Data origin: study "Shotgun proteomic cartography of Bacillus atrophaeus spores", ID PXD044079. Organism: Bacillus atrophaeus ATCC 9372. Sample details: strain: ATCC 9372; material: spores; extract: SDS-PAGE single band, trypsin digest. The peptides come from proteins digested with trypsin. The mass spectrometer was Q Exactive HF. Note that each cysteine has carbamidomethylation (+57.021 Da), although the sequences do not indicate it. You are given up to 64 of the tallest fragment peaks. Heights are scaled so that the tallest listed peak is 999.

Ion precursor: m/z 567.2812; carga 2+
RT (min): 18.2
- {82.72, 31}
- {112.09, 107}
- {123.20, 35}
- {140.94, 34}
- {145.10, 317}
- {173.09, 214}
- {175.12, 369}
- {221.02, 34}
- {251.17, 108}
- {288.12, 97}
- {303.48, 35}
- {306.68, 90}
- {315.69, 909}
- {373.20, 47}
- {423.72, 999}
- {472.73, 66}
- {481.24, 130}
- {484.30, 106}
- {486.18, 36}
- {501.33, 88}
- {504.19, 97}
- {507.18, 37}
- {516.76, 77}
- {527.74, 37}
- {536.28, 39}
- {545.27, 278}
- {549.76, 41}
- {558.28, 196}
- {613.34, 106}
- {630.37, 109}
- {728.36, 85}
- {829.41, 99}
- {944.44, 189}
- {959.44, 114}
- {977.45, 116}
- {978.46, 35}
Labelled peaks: 175.12 = y1+ +R | 501.33 = y4+ +GLR | 630.37 = y5+ +E | 315.69 = y5++ | 373.20 = y6++ +D | 423.72 = y7++ +T | 481.24 = y8++ +D | 516.76 = y9++ +A | 173.09 = b2+ +TA | 288.12 = b3+ +D | 504.19 = b5+ +TD | 959.44 = b9+ | 484.30 = y4-NH3+ | 613.34 = y5-NH3+ | 306.68 = y5-H2O++ | 728.36 = y6-NH3+ | 829.41 = y7-NH3+ | 944.44 = y8-NH3+ | 472.73 = y8-NH3++ | 486.18 = b5-H2O+ | 145.10 = a2+ | 558.28 = parent-H2O++ | 112.09 = Imm-R-NH3
Top hit: TADTDEGLRR
Match confidence: 99%
Modified residues: none
Molecular formula: C44H76N16O19
Precursor mass error: +0.5 ppm
Source protein: acetyl-CoA C-acetyltransferase (BATR1942_10390, A0ABM5LYN8)
Protein's organism: Bacillus atrophaeus